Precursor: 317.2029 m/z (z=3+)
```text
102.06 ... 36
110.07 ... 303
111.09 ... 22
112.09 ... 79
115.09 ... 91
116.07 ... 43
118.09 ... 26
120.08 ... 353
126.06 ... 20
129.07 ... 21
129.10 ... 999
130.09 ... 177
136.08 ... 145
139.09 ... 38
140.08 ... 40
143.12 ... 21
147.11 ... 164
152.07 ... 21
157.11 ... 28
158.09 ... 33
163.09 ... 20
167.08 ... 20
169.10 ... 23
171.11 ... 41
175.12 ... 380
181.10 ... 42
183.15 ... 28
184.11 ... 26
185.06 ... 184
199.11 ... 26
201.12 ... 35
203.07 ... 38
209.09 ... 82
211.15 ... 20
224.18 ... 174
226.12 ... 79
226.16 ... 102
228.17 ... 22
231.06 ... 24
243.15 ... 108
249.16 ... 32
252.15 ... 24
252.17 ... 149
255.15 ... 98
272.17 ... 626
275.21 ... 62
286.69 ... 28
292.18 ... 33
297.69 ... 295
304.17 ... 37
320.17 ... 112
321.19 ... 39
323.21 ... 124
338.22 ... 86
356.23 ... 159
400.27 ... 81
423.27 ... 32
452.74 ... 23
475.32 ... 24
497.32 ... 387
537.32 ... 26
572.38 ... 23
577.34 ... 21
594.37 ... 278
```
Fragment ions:
112.09	imm. R-NH3
157.11	y1-H2O
158.09	y1-NH3
175.12	y1
226.12	b2-NH3
243.15	b2
249.16	y4^2
255.15	y2-NH3
272.17	y2
297.69	y5^2
323.21	internal PPK
338.22	b3-H2O
356.23	b3
400.27	y3
497.32	y4
594.37	y5
What it could be: {"NKIPPKPR": 0.98}
Mods: none
Chemical formula: C43H76N14O10
Mass error: -0.0 ppm
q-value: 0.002
Precursor neutral mass: 948.587 Da
Peptide ends: one end was not made by the enzyme

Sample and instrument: The sample is from Neurospora crassa. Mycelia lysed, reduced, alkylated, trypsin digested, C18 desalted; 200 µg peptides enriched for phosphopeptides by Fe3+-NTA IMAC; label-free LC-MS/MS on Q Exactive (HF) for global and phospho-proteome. Conditions of this sample: strain: FGSC 2489; genotype: wild type; medium: Vogel's salts, pre-grown on 2% sucrose; treatment: D-galacturonic acid + L-rhamnose; dose: 1 mM each; time: 2 minute. Enzyme used for proteolysis: trypsin.